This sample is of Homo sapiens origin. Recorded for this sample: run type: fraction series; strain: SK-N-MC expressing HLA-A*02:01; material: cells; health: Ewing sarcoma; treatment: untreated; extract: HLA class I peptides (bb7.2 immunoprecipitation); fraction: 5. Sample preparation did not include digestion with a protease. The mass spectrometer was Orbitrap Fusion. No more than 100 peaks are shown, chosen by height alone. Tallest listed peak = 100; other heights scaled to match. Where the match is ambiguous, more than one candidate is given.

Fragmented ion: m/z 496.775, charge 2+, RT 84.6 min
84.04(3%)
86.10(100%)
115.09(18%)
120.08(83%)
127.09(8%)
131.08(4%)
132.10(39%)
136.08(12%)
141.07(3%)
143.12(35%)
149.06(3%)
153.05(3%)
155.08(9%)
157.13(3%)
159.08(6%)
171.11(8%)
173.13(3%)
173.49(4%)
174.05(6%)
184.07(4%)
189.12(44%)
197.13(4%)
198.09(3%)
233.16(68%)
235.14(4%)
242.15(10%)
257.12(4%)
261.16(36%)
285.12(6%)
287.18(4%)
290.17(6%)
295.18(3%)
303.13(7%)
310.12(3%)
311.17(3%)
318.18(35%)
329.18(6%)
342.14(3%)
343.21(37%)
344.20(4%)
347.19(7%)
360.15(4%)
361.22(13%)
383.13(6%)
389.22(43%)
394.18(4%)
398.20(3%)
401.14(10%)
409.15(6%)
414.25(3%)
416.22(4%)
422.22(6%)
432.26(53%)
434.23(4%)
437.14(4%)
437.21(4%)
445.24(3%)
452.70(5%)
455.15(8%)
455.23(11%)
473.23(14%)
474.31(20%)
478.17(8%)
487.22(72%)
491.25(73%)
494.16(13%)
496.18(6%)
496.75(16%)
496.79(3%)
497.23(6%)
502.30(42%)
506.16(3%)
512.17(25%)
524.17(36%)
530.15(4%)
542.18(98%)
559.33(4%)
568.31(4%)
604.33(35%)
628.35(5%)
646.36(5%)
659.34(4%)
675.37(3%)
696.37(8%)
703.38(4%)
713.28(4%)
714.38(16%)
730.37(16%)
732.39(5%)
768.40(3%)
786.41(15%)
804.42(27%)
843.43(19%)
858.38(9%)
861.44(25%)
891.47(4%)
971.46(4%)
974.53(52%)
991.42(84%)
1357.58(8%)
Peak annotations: 86.10 imm. L/I; 120.08 imm. F; 131.08 internal-GT-CO; 132.10 y1; 141.07 internal-GT-H2O; 159.08 internal-GT; 171.11 y2-H2O; 189.12 y2; 233.16 a2; 242.15 internal-LGA; 261.16 b2; 290.17 y3; 303.13 internal-GSGT; 318.18 b3; 329.18 y4-H2O; 347.19 y4; 361.22 a4; 389.22 b4; 416.22 y5-H2O; 434.23 y5; 473.23 y6-H2O; 474.31 a5; 491.25 y6; 502.30 b5; 559.33 b6; 604.33 y7; 628.35 b7-H2O; 646.36 b7; 675.37 y8; 703.38 b8; 714.38 y9-H2O; 732.39 y9; 786.41 b9-H2O; 804.42 b9; 843.43 b10-H2O; 861.44 b10
First choice: FLGAIGSGTGI
Probability: 0.99
Molecular formula: C45H73N11O14
Calculated mass: 991.5338 Da
Share of listed intensity explained: 51%
Bond coverage: 9 of 10
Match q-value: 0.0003
Order not fixed by the main ion series: F1-L2